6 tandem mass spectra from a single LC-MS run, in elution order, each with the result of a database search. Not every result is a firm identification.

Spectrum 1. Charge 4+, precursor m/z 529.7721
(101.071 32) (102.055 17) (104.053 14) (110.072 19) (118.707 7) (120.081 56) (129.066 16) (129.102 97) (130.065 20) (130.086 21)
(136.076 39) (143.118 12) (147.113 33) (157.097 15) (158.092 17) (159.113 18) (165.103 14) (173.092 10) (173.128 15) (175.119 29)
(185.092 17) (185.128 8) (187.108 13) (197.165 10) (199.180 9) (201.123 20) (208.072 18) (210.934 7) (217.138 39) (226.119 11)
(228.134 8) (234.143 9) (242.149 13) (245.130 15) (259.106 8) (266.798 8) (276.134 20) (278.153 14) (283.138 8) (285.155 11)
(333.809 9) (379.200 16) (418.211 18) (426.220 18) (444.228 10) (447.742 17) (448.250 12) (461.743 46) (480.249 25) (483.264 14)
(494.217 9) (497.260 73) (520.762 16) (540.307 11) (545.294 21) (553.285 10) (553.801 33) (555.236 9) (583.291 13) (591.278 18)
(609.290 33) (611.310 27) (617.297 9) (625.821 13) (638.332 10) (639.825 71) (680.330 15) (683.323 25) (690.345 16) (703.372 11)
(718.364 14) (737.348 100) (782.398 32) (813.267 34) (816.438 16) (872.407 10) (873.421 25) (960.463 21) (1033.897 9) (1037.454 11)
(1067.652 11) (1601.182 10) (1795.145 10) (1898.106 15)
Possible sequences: {"KITGEGGAHAAIDGVGAETTMK picked at isotope +2": "confident"}
Ions assigned: 147.11 [y1], 278.15 [y2], 379.20 [y3], 480.25 [y4], 609.29 [y5], 680.33 [y6], 737.35 [y7], 591.28 [y19^3+], 426.22 [b9^2+], 461.74 [b10^2+], 497.26 [b11^2+], 553.80 [b12^2+], 611.31 [b13^2+], 639.83 [b14^2+], 129.10 [y1-H2O], 130.09 [y1-NH3], 545.29 [b12-NH3^2+], 228.13 [internal VGA], 285.16 [internal GVGA], 102.06 [imm. E], 104.05 [imm. M], 110.07 [imm. H]

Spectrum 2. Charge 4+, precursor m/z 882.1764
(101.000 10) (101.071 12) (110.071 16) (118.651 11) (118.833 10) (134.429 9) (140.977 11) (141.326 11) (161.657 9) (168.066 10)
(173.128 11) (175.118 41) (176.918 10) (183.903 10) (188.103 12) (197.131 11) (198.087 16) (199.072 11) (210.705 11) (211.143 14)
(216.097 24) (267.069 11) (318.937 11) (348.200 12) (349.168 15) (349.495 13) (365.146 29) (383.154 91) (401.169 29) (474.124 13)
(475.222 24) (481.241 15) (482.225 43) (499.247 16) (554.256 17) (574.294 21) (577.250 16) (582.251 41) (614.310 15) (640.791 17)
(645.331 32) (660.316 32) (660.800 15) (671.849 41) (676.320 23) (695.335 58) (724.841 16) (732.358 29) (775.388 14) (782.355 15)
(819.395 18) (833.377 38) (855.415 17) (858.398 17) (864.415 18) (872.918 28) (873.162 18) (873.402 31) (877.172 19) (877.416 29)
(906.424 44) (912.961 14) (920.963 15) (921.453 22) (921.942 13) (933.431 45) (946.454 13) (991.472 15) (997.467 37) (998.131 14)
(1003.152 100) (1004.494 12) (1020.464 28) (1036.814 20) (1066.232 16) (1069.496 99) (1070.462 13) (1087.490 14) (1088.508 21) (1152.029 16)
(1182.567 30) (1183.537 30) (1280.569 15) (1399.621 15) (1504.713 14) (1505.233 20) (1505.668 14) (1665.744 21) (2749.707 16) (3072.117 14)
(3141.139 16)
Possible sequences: {"QSTTVPITASVHQAVSHNPSGSGPYSNSSAVNADR picked at isotope +2": "leaning", "QSTTVPITASVHQ[Deamidated]AVSHNPSGSGPYSNSSAVNADR picked at isotope +1": "doubtful"}
Ions assigned (best match): 175.12 [y1], 475.22 [y4], 574.29 [y5], 645.33 [y6], 732.36 [y7], 819.40 [y8], 933.43 [y9], 1020.46 [y10], 1183.54 [y11], 1280.57 [y12], 640.79 [y12^2+], 1665.74 [y17], 833.38 [y17^2+], 1087.49 [y22^2+], 1003.15 [y30^3+], 216.10 [b2], 614.31 [b6], 864.42 [b26^3+], 660.80 [y13-NH3^2+], 198.09 [b2-H2O], 199.07 [b2-NH3], 401.17 [b4-NH3], 499.25 [b5-H2O], 920.96 [b18-H2O^2+], 921.45 [b18-NH3^2+], 101.07 [a1], 188.10 [a2], 877.17 [precursor-H2O^4+], 877.42 [precursor-NH3^4+], 365.15 [internal YSN], 110.07 [imm. H]

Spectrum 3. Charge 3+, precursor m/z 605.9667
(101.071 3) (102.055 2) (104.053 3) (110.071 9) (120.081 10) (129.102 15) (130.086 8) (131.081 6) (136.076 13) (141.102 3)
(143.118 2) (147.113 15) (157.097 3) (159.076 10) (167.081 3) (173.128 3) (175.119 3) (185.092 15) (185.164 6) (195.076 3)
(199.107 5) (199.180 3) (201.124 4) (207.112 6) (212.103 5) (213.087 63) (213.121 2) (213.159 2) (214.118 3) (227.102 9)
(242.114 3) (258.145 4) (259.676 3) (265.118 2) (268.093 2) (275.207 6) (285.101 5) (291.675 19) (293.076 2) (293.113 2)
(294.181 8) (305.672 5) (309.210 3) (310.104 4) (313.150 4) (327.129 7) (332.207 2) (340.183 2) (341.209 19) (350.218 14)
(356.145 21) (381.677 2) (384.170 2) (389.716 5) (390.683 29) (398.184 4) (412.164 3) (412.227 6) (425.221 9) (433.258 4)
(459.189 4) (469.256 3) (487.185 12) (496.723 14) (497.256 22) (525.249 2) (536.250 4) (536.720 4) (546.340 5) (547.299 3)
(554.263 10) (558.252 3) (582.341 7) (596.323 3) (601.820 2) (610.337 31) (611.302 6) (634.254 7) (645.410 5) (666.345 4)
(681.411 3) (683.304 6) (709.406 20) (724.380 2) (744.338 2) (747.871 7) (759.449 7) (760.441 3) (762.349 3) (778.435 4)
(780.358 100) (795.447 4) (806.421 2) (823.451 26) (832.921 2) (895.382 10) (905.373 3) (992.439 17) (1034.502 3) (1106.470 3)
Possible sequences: {"LVHM[Oxidation]LVNPDPEEMFK picked at isotope +1": "confident"}
Ions assigned: 147.11 [y1], 294.18 [y2], 425.22 [y3], 554.26 [y4], 683.30 [y5], 780.36 [y6], 390.68 [y6^2+], 895.38 [y7], 992.44 [y8], 496.72 [y8^2+], 213.16 [b2], 350.22 [b3], 497.26 [b4], 610.34 [b5], 305.67 [b5^2+], 709.41 [b6], 823.45 [b7], 412.23 [b7^2+], 129.10 [y1-H2O], 130.09 [y1-NH3], 536.25 [y4-H2O], 762.35 [y6-H2O], 381.68 [y6-H2O^2+], 332.21 [b3-H2O], 433.26 [b4-CH4SO], 546.34 [b5-CH4SO], 645.41 [b6-CH4SO], 759.45 [b7-CH4SO], 806.42 [b7-NH3], 185.16 [a2], 469.26 [a4], 582.34 [a5], 681.41 [a6], 185.09 [internal PD-CO], 199.11 [internal PE-CO], 212.10 [internal NP], 213.09 [internal PD], 214.12 [internal VN], 227.10 [internal PE], 285.10 [internal HM[Oxidation]], 327.13 [internal NPD], 356.15 [internal PEE], 384.17 [internal VHM[Oxidation]], 398.18 [internal HM[Oxidation]L], 487.19 [internal PEEM], 634.25 [internal PEEMF], 102.06 [imm. E], 104.05 [imm. M], 110.07 [imm. H], 120.08 [imm. F]

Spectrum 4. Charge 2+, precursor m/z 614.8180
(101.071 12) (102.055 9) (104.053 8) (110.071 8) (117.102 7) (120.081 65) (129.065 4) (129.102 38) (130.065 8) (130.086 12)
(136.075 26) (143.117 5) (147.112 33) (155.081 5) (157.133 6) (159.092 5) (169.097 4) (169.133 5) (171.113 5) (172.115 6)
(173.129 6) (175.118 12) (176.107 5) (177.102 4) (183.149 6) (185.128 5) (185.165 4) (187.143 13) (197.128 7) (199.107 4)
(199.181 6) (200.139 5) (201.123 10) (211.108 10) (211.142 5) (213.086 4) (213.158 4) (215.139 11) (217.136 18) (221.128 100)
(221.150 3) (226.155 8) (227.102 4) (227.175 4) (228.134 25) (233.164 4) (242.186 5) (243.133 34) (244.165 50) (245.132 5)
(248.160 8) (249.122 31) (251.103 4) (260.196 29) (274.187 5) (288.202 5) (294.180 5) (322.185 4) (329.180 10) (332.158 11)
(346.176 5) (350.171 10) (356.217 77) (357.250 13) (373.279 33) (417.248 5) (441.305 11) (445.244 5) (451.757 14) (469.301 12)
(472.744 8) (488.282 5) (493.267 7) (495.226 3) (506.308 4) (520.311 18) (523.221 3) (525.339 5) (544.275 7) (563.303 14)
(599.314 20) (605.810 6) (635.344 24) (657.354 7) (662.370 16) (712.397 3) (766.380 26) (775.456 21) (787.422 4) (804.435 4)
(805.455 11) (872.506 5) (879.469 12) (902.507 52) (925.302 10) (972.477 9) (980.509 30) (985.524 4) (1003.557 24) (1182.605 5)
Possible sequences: {"TFTIMN[Deamidated]YLPK": "confident"}
Ions assigned: 147.11 [y1], 244.17 [y2], 357.25 [y3], 520.31 [y4], 635.34 [y5], 766.38 [y6], 879.47 [y7], 980.51 [y8], 249.12 [b2], 350.17 [b3], 129.10 [y1-H2O], 130.09 [y1-NH3], 226.16 [y2-H2O], 332.16 [b3-H2O], 445.24 [b4-H2O], 221.13 [a2], 605.81 [precursor-H2O^2+], 346.18 [internal TIM], 523.22 [internal IMN[Deamidated]Y], 104.05 [imm. M], 120.08 [imm. F], 136.08 [imm. Y]

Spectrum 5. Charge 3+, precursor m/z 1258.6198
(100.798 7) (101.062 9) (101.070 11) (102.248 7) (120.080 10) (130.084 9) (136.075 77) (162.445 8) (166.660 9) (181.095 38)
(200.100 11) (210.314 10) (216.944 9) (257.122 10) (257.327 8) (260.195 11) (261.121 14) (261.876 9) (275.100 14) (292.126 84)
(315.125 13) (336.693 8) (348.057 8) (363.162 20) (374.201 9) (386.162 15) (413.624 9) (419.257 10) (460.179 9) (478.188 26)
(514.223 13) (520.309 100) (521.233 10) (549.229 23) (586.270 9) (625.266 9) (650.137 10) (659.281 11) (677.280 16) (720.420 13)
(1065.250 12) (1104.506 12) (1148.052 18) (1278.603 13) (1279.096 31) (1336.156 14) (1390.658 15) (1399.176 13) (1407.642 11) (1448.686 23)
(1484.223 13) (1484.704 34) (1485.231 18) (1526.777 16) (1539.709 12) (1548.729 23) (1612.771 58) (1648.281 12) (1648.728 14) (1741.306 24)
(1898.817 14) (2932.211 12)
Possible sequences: {"YQADAGAQAVQIFDSWGTHLSPADFEVFSLPYIK picked at isotope +2": "leaning", "YQADAGAQ[Deamidated]AVQIFDSWGTHLSPADFEVFSLPYIK picked at isotope +1": "doubtful"}
Ions assigned (best match): 260.20 [y2], 520.31 [y4], 720.42 [y6], 1278.60 [y22^2+], 1399.18 [y24^2+], 1484.22 [y26^2+], 292.13 [b2], 363.16 [b3], 478.19 [b4], 549.23 [b5], 677.28 [b7], 130.08 [y1-NH3], 1390.66 [y24-NH3^2+], 275.10 [b2-NH3], 460.18 [b4-H2O], 659.28 [b7-H2O], 521.23 [a5], 200.10 [internal QA], 257.12 [internal GAQ], 261.12 [internal PY], 315.13 [internal QAD], 374.20 [internal LPY], 386.16 [internal QADA], 101.07 [imm. Q], 120.08 [imm. F], 136.08 [imm. Y], 1279.10 [y22^2+ isotope]

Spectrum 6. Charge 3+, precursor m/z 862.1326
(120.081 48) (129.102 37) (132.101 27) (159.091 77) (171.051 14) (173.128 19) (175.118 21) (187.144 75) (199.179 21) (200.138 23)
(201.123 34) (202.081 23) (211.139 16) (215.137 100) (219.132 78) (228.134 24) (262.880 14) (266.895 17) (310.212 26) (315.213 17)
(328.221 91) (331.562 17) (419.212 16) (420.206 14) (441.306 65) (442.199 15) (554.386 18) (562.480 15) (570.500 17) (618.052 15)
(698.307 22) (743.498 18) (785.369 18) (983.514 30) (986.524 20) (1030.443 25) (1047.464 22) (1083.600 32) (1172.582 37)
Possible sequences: {"TIILLNQATDIINLWQQNASNSL picked at isotope +1": "fairly confident"}
Ions assigned: 132.10 [y1], 219.13 [y2], 420.21 [y4], 1047.46 [y9], 215.14 [b2], 328.22 [b3], 441.31 [b4], 554.39 [b5], 1083.60 [b10], 201.12 [y2-H2O], 1030.44 [y9-NH3], 310.21 [b3-H2O], 187.14 [a2], 200.14 [internal LN-CO], 202.08 [internal SN], 228.13 [internal LN], 442.20 [internal QQNA], 159.09 [imm. W]

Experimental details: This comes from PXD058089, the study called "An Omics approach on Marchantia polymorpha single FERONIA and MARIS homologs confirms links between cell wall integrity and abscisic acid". Sample species: Marchantia polymorpha. The study compares Marchantia polymorpha knock-down mutants of the FERONIA homolog (Mpfer-1) and the MARIS homolog (Mpmri-1) with wild-type Tak-1 and Tak-2 by transcriptomics and proteomics. It asks how these cell wall integrity components regulate defense and abscisic acid responses. Conditions of this sample: run type: fraction series; material: thallus with rhizoids; pooled conditions: Tak-1, Tak-2, Mpfer-1, Mpmri-1; extract: strong cation exchange fractionation; fraction: SCX fraction 8. The digestion used trypsin. MS instrument: Q Exactive Plus | fragmentation: HCD.